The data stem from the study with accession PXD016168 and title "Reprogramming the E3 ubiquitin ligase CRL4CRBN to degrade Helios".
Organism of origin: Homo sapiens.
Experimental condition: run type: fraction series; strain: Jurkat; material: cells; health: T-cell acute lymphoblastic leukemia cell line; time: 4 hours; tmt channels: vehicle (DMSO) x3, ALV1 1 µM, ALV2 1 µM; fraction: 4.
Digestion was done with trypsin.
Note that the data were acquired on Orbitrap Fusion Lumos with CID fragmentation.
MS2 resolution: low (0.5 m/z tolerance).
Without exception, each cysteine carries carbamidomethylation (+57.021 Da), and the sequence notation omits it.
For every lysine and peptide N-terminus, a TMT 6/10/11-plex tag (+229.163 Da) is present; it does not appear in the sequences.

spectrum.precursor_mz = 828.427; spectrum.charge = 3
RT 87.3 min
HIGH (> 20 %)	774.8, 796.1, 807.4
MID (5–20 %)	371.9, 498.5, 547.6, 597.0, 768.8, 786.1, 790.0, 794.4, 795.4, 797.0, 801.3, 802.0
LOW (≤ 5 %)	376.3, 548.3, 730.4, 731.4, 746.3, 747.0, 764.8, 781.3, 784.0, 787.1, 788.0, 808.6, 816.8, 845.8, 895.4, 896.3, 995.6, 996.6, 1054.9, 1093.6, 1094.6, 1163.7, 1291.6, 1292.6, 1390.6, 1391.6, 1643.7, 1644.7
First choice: SM[+15.9949]GTGDTPGLEVPSS[+79.9663]PLRK
Confidence: moderate
Lower-ranked matches: SM[+15.9949]GTGDTPGLEVPS[+79.9663]SPLRK - very weak
Species: Homo sapiens
Measured neutral mass: 2482.259 Da
Matched peaks (first sequence): y1+ (376.3); y4++ (371.9); y7+ (1093.6); y7++ (547.6); y8++ (597.0); y13++ (845.8); b6+ (794.4); b7+ (895.4); b11+ (1291.6); b12+ (1390.6); b18++ (1054.9); y7-H3PO4+ (995.6); y7-H3PO4++ (498.5); y8-H3PO4+ (1094.6); y12-H2O++ (786.1); b15-H3PO4+ (1643.7); precursor-H3PO4+++ (796.1); b7+ isotope (896.3); b12+ isotope (1391.6)